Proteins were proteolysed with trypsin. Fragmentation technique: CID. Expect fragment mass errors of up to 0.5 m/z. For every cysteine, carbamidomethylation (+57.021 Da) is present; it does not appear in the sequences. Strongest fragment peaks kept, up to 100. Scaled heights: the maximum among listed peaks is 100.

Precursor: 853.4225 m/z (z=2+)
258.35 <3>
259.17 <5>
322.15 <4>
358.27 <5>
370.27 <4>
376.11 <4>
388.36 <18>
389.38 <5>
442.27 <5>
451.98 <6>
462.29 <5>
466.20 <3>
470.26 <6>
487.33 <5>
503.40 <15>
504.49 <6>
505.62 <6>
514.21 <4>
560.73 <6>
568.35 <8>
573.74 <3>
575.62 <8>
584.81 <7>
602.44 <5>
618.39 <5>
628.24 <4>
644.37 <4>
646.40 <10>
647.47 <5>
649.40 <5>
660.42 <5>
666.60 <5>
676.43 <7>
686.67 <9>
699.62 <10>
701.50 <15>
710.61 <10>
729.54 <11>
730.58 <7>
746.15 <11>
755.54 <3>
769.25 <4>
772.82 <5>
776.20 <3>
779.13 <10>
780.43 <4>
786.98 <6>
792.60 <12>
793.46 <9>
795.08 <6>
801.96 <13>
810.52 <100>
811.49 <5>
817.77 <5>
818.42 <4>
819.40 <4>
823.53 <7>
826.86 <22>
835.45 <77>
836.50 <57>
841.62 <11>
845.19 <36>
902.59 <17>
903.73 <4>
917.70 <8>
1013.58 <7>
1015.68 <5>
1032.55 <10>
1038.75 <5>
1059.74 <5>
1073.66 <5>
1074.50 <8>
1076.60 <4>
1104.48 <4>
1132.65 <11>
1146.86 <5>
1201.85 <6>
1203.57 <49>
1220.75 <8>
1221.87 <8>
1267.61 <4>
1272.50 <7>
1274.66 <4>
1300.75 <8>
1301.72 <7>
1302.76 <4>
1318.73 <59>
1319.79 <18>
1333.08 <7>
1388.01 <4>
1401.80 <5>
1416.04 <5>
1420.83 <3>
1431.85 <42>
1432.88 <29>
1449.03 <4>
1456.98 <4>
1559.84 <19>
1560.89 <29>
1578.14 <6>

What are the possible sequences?
NTASLSTERQDDIQK [high]

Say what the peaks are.
b(12) (1318.73), b(11) (1203.57), b(13) (1431.85), b(13) M+1 (1432.88), b(14) (1559.84), y(3) (388.36), b(12) M+1 (1319.79), y(7) (902.59), y(12)-H2O++ (701.50), y(4) (503.40), y(6)-NH3 (729.54), y(13)++ (746.15), y(9) (1132.65), y(12)++ (710.61), b(12)-H2O (1300.75), y(8)-H2O (1013.58), y(6)-NH3 M+1 (730.58), y(7)++ (451.98), b(5)-NH3 (470.26), y(4) M+1 (504.49), y(3) M+1 (389.38), y(12)-H2O (1401.80), b(5) (487.33), y(5) (618.39), a(3) (259.17), y(7) M+1 (903.73), y(3)-H2O (370.27), y(2)-NH3 (258.35)